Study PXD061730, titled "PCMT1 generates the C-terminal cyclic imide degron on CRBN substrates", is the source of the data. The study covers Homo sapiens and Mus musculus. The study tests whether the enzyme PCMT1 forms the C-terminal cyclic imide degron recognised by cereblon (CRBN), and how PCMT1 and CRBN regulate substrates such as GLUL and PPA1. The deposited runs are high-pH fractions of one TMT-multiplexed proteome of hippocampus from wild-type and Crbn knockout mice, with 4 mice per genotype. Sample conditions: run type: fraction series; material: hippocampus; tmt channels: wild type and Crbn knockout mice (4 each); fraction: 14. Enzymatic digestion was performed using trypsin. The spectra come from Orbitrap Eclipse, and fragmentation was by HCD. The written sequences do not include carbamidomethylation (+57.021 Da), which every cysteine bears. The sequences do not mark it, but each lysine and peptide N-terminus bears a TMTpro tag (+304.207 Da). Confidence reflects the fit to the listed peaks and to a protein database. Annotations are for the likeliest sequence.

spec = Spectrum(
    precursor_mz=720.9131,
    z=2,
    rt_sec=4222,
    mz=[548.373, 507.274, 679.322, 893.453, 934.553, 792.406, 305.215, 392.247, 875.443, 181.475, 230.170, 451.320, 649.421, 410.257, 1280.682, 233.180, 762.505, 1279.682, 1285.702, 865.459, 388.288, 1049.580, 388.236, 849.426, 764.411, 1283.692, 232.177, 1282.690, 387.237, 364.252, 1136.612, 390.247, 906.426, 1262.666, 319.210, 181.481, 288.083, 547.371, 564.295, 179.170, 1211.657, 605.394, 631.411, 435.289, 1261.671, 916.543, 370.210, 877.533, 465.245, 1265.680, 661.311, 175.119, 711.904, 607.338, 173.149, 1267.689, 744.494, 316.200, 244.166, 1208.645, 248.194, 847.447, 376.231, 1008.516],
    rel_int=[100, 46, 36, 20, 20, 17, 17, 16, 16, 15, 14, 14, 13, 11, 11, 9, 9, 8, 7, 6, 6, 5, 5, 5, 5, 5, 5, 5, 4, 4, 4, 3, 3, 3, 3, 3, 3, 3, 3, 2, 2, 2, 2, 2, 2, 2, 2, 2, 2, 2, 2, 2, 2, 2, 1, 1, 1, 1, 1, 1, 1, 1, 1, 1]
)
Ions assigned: y2 548.37 | b2 507.27 | b4 679.32 | b6 893.45 | y6 934.55 | b5 792.41 | intact tag 305.22 | b1 392.25 | b6-H2O 875.44 | y1 451.32 | y3 649.42 | y4 762.51 | a6 865.46 | y7 1049.58 | a5 764.41 | a1 364.25 | int(N[Deamidated]GD) 288.08 | b3 564.30 | y3-H2O 631.41 | y6-H2O 916.54 | y5 877.53 | b4-H2O 661.31 | prec-H2O 2+ 711.90 | y4-H2O 744.49
Candidate sequences:
#1 SN[Deamidated]GDLTPK, 0.99
Mods: deamidation on N2
Calculated mass: 1439.8117 Da
Error: -0.0 ppm
Share of listed intensity explained: 69%
Cleavages seen: 7 of 7
Protein's organism: Mus musculus
Neutral mass: 1439.812 Da
Residues whose order the peaks leave open: none